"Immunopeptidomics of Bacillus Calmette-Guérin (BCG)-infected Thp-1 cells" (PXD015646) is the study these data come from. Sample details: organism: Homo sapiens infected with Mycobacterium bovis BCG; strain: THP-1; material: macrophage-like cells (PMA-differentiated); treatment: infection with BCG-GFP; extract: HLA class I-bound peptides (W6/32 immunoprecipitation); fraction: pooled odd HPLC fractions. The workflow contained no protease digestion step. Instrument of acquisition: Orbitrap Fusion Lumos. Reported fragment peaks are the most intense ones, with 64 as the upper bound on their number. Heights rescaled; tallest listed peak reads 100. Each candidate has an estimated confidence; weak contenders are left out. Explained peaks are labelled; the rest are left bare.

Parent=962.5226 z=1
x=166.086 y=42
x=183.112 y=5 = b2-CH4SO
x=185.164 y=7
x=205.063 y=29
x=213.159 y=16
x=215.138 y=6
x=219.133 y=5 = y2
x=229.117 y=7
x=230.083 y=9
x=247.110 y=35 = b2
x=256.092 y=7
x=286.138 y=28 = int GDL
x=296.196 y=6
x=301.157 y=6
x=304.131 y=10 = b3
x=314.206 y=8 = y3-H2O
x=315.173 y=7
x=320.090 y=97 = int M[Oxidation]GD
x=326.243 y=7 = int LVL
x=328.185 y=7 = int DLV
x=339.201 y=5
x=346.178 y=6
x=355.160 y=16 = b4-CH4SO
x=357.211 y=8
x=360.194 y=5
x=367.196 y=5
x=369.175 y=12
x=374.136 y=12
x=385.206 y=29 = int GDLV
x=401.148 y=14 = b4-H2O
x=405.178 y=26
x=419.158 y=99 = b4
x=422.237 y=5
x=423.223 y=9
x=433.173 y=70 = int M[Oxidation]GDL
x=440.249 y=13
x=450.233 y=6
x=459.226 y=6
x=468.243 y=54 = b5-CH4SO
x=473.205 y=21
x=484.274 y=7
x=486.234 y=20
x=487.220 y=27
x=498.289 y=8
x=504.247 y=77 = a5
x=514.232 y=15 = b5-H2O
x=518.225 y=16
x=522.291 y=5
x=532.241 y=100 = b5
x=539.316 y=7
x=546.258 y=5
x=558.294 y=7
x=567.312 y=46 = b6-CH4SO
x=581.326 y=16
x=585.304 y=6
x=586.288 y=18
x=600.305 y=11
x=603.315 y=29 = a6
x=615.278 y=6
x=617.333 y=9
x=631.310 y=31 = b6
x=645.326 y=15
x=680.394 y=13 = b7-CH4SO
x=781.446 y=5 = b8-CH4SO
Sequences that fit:
* VM[Oxidation]GDLVLTV (prob. 99%)
Calculated monoisotopic mass: 961.5154 Da
Matched intensity: 63%
Neutral mass: 961.515 Da
Order taken from the database: V1-M2, T8-V9